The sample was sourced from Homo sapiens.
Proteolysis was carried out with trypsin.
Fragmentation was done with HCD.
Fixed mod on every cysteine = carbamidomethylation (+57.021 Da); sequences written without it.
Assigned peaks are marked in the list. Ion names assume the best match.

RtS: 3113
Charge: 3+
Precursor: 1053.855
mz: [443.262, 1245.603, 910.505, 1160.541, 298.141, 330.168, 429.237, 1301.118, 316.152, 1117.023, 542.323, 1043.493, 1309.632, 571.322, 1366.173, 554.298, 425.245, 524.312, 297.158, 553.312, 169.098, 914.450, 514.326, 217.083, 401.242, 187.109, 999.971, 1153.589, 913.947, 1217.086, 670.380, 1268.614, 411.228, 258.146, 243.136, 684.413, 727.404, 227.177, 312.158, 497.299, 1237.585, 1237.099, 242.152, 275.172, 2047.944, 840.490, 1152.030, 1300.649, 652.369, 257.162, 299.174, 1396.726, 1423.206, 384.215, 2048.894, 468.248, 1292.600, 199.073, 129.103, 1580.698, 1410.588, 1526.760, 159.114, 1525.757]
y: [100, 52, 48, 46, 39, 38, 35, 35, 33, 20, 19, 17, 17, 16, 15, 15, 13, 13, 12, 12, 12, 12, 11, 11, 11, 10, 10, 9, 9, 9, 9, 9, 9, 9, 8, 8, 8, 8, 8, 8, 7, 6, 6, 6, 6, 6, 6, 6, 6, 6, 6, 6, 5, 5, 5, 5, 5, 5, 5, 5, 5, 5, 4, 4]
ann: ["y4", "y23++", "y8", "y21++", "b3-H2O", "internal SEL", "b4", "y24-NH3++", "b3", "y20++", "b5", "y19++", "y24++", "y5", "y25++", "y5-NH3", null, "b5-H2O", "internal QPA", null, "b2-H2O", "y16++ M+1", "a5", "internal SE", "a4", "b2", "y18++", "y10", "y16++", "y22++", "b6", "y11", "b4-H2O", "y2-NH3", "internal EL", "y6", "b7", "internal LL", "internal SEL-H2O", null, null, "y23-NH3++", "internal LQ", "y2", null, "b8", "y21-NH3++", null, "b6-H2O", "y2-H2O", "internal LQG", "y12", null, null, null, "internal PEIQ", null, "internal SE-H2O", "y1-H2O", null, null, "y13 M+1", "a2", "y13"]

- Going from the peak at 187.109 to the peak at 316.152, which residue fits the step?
  Measured gap 129.043 versus residue mass 129.043: a match to glutamate (E).

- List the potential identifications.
  VSELLQGLSFSGDSDVEKDNEPEIQPAQK, probability 0.99

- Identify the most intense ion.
  Peak m/z 443.262 -> y4: the last 4 residues (PAQK), charge 1+.